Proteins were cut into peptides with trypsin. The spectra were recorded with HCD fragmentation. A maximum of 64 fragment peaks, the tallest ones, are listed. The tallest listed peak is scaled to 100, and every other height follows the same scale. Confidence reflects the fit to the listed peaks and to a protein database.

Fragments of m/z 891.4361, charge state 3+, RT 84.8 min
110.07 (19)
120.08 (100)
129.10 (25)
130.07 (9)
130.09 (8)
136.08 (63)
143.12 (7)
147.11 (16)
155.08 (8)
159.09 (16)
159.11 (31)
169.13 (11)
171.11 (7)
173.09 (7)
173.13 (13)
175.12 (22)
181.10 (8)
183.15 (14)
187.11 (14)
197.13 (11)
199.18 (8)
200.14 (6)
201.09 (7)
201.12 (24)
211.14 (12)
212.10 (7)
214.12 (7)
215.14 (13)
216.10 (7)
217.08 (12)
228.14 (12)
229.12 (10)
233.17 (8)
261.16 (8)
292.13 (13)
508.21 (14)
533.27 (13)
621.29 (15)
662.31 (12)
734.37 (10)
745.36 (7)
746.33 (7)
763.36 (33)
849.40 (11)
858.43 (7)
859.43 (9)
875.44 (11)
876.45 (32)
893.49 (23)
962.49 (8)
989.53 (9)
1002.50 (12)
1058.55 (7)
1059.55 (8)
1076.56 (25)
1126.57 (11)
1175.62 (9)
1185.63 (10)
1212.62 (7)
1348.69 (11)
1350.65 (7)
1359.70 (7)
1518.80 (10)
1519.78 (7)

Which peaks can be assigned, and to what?
147.11,y1
533.27,y5
662.31,y6
763.36,y7
876.45,y8
989.53,y9
1076.56,y10
1175.62,y11
217.08,b2
508.21,b4
621.29,b5
734.37,b6
849.40,b7
962.49,b8
129.10,y1-H2O
130.09,y1-NH3
173.09,y3-NH3^2
745.36,y7-H2O
746.33,y7-NH3
858.43,y8-H2O
859.43,y8-NH3
1058.55,y10-H2O
1059.55,y10-NH3
159.11,int VS-CO
173.13,int IS-CO
187.11,int VS
197.13,int LT-H2O
201.12,int IS
215.14,int LT
216.10,int NT
229.12,int ID
292.13,int YQ
120.08,imm. F
136.08,imm. Y

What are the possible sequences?
- TDYQLIDISEDGFVSLLTENGNTK - 99%

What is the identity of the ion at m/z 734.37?
The signal at m/z 734.37 is annotated b6: the first 6 residues (TDYQLI), charge 1+.

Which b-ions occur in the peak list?
b2, b4, b5, b6, b7 and b8.

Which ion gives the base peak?
You are looking at imm. F at m/z 120.08, which corresponds to the immonium ion of phenylalanine.